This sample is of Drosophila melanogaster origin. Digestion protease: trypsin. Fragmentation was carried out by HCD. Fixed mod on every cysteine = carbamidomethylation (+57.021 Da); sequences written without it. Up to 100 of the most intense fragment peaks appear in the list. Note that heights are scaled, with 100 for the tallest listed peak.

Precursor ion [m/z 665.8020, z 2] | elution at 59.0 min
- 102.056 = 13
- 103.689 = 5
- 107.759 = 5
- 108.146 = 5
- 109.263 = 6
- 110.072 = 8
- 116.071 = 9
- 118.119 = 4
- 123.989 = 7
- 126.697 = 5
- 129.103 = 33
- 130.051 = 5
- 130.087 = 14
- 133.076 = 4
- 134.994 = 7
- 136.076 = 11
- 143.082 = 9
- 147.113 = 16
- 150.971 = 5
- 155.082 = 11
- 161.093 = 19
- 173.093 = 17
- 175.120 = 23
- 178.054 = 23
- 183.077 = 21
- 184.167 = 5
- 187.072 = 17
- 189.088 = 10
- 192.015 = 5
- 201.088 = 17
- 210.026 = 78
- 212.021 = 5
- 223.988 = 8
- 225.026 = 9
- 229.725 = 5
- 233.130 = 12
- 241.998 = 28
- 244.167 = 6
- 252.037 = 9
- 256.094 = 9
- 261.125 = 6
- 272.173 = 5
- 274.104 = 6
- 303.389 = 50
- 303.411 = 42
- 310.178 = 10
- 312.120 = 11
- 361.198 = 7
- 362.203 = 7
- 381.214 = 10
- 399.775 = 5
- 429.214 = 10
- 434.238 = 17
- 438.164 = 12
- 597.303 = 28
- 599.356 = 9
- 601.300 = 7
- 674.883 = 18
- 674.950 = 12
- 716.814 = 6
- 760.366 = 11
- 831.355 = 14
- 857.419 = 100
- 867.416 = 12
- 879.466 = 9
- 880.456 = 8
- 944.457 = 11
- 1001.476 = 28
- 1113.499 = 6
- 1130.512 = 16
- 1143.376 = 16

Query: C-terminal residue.
R (arginine).

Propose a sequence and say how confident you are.
EAEGSPYYSTAR
Estimated confidence: 99%

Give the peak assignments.
a1 (102.056), imm Y (136.076), a2 (173.093), y1 (175.120), b2-H2O (183.077), b2 (201.088), internal EGS-H2O (256.094), internal EGS (274.104), b3-H2O (312.120), y7++ (429.214), y4 (434.238), y5 (597.303), y6 (760.366), y7 (857.419), y8 (944.457), y9 (1001.476), y10-NH3 (1113.499), y10 (1130.512)